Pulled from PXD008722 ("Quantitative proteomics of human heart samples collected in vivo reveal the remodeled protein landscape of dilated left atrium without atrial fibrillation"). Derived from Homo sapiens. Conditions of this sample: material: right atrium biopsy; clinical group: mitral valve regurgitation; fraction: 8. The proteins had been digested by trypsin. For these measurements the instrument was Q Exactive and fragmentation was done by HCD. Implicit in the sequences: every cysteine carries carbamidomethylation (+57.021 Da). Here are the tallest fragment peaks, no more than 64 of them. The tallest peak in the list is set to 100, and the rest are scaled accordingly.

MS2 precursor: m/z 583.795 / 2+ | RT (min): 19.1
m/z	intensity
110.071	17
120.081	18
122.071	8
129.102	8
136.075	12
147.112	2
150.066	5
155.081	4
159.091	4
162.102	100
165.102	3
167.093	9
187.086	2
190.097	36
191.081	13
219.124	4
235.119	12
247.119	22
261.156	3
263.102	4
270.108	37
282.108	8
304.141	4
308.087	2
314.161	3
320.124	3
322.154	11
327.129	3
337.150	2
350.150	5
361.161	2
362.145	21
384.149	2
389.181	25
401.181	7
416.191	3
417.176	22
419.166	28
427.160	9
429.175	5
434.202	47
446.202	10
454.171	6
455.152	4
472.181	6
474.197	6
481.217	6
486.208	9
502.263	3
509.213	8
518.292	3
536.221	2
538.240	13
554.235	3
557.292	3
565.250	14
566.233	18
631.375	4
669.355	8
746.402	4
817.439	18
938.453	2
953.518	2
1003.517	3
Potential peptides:
1. YWADIKENK (0.90)
PTMs: none
Formula: C54H79N13O16
Monoisotopic mass: 1165.5768 Da
Bond coverage: 7 of 8
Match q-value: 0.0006
Protein match: Nuclear receptor-binding protein (NRBP1, Q9UHY1)
Organism: Homo sapiens
Measured neutral mass: 1165.575 Da
Order not shown by the fragments: K6-E7
Fragment matches: {"y1-H2O+": 129.102, "imm. Y": 136.075, "y1+": 147.112, "imm. W": 159.091, "y2+": 261.156, "a2+": 322.154, "b2+": 350.150, "y8++": 502.263, "y4+": 518.292, "y5+": 631.375, "y6+": 746.402, "y7+": 817.439, "y8+": 1003.517}